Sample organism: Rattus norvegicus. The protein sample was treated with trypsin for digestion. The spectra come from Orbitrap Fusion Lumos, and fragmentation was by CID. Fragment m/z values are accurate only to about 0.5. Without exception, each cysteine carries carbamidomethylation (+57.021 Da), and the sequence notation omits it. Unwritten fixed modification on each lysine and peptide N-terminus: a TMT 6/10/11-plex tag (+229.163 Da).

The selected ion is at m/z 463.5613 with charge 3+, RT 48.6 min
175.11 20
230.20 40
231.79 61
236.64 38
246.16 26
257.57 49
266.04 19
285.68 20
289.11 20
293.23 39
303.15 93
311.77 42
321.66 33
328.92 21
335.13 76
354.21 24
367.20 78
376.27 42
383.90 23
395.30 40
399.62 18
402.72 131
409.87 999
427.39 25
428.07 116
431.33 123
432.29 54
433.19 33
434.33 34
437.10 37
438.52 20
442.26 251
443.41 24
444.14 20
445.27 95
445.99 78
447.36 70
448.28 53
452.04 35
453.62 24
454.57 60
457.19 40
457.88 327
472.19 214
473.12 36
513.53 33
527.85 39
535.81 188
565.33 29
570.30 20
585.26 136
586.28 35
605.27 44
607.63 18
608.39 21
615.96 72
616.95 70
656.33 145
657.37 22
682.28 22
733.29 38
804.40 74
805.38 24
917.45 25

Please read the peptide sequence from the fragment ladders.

Precursor m/z 463.5613, charge 3+, neutral mass 1387.662 Da.

Stepping through the y ions from the C-terminus, beginning from water plus a proton (19.018):
y1 175.11: +156.09 = R
y2 335.13: +160.02 = C(+57.02)
y3 472.19: +137.06 = H
y4 585.26: +113.07 = L/I
y5 656.33: +71.07 = A
From the last y ion to the whole peptide (MH+): 732.34 = unidentified residues

b ions read from the N-terminal end; the starting point is a proton (1.007):
b2 445.27: +444.26 = a gap, perhaps N + T, or Q + S, after taking off the terminal +229.16
b3 605.27: +160.00 = C(+57.02)
b4 733.29: +128.02 = Q
b5 804.40: +71.11 = A
b6 917.45: +113.05 = L/I
End of the b ladder to MH+ - H2O: 453.21 = unidentified residues

So far the sequence reads [444.26]CQALHCR, with masses in place of the unread parts. L = Leu or Ile.

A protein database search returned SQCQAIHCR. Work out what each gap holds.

The gap of 444.26 is [+229.1629]-SQ, calculated 444.254.
Whole peptide: calculated 1387.665 Da, measured 1387.662.

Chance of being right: 99%
Fragment matches: 457.88 [precursor-H2O^3] | 472.19 [y3] | 656.33 [y5] | 585.26 [y4] | 402.72 [b5^2] | 445.27 [b2] | 303.15 [b3^2] | 367.20 [b4^2] | 335.13 [y2] | 804.40 [b5] | 605.27 [b3] | 293.23 [y4^2] | 733.29 [b4] | 473.12 [y3 M+1] | 586.28 [y4 M+1] | 917.45 [b6] | 805.38 [b5 M+1] | 657.37 [y5 M+1] | 175.11 [y1]